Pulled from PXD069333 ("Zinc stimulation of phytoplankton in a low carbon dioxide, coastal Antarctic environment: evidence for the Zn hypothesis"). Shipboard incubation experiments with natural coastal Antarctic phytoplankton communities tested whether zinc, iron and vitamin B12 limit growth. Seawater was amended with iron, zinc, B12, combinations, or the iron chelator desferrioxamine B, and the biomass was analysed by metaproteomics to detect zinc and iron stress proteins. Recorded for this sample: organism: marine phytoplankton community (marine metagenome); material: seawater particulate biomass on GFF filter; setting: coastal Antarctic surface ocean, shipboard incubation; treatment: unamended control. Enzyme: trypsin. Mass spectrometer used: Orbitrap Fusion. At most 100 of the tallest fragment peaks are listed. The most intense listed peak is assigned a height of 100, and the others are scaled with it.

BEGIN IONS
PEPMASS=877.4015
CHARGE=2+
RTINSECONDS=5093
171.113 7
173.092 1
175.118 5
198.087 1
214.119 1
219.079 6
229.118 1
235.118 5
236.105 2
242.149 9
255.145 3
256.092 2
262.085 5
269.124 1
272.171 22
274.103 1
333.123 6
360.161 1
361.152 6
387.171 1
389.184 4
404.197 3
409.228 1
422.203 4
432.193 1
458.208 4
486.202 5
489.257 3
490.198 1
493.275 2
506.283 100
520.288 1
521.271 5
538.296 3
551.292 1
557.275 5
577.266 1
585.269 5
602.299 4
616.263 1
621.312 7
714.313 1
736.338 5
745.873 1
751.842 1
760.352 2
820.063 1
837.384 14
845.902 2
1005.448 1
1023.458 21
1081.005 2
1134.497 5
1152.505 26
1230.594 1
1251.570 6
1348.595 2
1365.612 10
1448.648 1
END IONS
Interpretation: WAMNVEWTDDPHPR 90%
Elemental formula: C78H108N22O23S | Calculated mass: 1752.7678 Da | Precursor error: +11.7 ppm | Matched intensity: 68% | Backbone bonds with an ion: 11 of 13 | Measured neutral mass: 1752.788 Da | Peptide ends: one end was not made by the enzyme
Peaks accounted for:
- 175.118: y1
- 272.171: y2
- 409.228: y3
- 506.283: y4
- 621.312: y5
- 736.338: y6
- 837.384: y7
- 1023.458: y8
- 1152.505: y9
- 1251.570: y10
- 1365.612: y11
- 255.145: y2-NH3
- 489.257: y4-NH3
- 1005.448: y8-H2O
- 1134.497: y9-H2O
- 1348.595: y11-NH3
- 214.119: internal NV
- 229.118: internal VE
- 235.118: internal PH